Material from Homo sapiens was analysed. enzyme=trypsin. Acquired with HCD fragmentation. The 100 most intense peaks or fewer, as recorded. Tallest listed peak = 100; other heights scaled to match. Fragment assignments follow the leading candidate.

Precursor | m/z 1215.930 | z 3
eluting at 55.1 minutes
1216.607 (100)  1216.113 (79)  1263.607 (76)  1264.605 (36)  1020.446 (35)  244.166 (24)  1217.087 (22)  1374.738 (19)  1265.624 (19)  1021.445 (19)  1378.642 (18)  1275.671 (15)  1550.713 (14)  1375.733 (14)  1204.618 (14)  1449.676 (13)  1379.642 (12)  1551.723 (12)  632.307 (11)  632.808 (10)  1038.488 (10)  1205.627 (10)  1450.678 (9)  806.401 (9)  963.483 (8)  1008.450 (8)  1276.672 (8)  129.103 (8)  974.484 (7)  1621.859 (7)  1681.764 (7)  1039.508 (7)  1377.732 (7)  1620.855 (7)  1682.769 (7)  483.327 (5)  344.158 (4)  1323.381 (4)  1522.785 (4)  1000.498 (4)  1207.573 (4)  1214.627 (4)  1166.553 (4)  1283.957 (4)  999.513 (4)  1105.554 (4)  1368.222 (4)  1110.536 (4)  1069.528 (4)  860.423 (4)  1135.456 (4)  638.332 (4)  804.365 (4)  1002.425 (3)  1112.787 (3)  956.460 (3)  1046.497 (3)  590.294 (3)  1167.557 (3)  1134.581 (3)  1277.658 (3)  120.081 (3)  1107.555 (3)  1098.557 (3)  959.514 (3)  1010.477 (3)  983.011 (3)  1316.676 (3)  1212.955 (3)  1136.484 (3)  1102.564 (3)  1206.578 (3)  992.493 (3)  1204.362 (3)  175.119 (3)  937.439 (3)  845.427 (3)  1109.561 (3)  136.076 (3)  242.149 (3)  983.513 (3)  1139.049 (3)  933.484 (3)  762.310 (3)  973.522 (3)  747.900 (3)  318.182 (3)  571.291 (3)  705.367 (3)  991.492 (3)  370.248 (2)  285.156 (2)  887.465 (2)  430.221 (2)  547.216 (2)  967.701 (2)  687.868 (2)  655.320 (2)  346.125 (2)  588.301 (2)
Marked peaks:
F immonium 120.081
y1-H2O 129.103
Y immonium 136.076
b2 242.149
y2 244.166
int NVA 285.156
int AVF 318.182
int TNQ 344.158
int SEE 346.125
b3 370.248
y4 430.221
b4 483.327
y12++ 632.307
y12++ M+1 632.808
b11++ 638.332
b12++ 687.868
y6 705.367
y7 806.401
y8 937.439
b17-H2O++ 973.522
b8-NH3 974.484
b8 991.492
b8 M+1 992.493
y9 1038.488
b18-NH3++ 1039.508
b19++ 1098.557
b9 1105.554
y11 1166.553
y11 M+1 1167.557
b10 1204.618
b10 M+1 1205.627
y12 1263.607
y12 M+1 1264.605
b11 1275.671
b11 M+1 1276.672
b12 1374.738
b12 M+1 1375.733
y13 1378.642
y13 M+1 1379.642
y14 1449.676
y14 M+1 1450.678
y15 1550.713
y15 M+1 1551.723
b14 1620.855
b14 M+1 1621.859
y16 1681.764
y16 M+1 1682.769
Rank 1: LQKISEEYNVAVFVTNQMTADPGATMTFQADPK via the M+1 peak
Est. probability: 0.85
Other candidates: none in contention
Modified residues: none | Share of listed intensity explained: 50% | Protein: Meiotic recombination protein DMC1/LIM15 homolog (DMC1, Q14565) | Protein positions: 253-285 | Organism: Homo sapiens | Stretches of unproven order: L1-Q2, S5-Y8, F13-V14, T15-Q17, G23-A24, F28-Q29, A30-D31, P32-K33